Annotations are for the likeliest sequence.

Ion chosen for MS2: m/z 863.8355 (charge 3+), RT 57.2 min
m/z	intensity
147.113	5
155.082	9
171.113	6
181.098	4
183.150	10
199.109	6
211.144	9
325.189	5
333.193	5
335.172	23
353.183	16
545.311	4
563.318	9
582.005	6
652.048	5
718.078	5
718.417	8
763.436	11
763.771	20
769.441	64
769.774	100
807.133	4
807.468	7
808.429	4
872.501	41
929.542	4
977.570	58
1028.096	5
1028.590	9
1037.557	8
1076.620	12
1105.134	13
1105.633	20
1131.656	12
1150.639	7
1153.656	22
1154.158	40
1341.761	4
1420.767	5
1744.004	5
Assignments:
mz,ion
147.113,y1+
333.193,y2+
1037.557,y8+
1150.639,y9+
1420.767,y12+
1744.004,y15+
872.501,y15++
977.570,y17++
1028.096,y18++
1076.620,y19++
1105.134,y20++
1153.656,y21++
769.441,y21+++
807.133,y22+++
171.113,b2+
325.189,GIPG internal
353.183,PGPT internal
563.318,PGPTPL internal
769.774,y21+++ M+1
807.468,y22+++ M+1
1028.590,y18++ M+1
1105.633,y20++ M+1
1154.158,y21++ M+1
ID: LGIPGPTPLPLLGNVLSYRQGLWK
Certainty: 99%
Close rivals: none in contention
Formula: C123H197N31O30 | Calculated mass: 2588.4843 Da | Precursor error: +0.2 ppm | Share of listed intensity explained: 76% | Protein: Cytochrome P450 3A5 (CYP3A5, P20815) | Position in protein: 36-59 | Protein's organism: Homo sapiens

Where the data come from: Species of origin: Homo sapiens. Enzymatic digestion was performed using trypsin. Tandem mass spectra were obtained by HCD.